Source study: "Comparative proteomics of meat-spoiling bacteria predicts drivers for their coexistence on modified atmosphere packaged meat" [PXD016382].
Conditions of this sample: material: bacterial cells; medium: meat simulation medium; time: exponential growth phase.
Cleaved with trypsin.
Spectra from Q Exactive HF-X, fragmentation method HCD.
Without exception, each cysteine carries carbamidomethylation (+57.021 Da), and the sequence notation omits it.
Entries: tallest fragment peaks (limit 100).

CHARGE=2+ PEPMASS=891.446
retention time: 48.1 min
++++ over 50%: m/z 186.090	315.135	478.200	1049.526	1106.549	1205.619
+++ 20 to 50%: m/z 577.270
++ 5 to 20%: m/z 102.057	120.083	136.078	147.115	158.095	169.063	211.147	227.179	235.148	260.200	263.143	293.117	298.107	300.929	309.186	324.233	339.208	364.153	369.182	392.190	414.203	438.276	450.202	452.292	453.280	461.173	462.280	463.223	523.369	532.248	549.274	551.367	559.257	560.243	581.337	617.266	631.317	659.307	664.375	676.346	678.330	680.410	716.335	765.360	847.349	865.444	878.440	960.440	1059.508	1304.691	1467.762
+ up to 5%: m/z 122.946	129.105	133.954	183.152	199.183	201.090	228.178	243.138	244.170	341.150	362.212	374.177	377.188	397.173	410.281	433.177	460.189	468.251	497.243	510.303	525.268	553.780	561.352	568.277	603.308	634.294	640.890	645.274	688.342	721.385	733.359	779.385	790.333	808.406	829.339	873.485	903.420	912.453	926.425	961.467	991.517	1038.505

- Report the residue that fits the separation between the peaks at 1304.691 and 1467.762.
  The step is 163.071; tyrosine (Y) has residue mass 163.063 and matches it.

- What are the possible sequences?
  1. NAEYVVGPSGSCVAMLK [99%]

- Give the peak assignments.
  imm. E 102.057, y1-H2O 129.105, imm. Y 136.078, y1 147.115, a2 158.095, b2-NH3 169.063, b2 186.090, internal-AE 201.090, internal-YV-CO 235.148, y2 260.200, internal-YV 263.143, internal-EY 293.117, b3-NH3 298.107, b3 315.135, internal-YVV 362.212, internal-AEY 364.153, internal-EYV-H2O 374.177, internal-EYV 392.190, a4 450.202, b4-H2O 460.189, b4-NH3 461.173, y4 462.280, internal-AEYV 463.223, b4 478.200, y10^2+ 525.268, a5 549.274, y11^2+ 553.780, b5-H2O 559.257, b5-NH3 560.243, y5 561.352, b5 577.270, y12^2+ 603.308, b6-NH3 659.307, b6 676.346, b7-NH3 716.335, y6 721.385, b7 733.359, y8 865.444, y10 1049.526, y11 1106.549, y12 1205.619, y13 1304.691, y14 1467.762

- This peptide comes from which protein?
  Iron-sulfur oxidase component (lutA, A0A1D2K8Z4, Brochothrix thermosphacta), residues 68 to 84.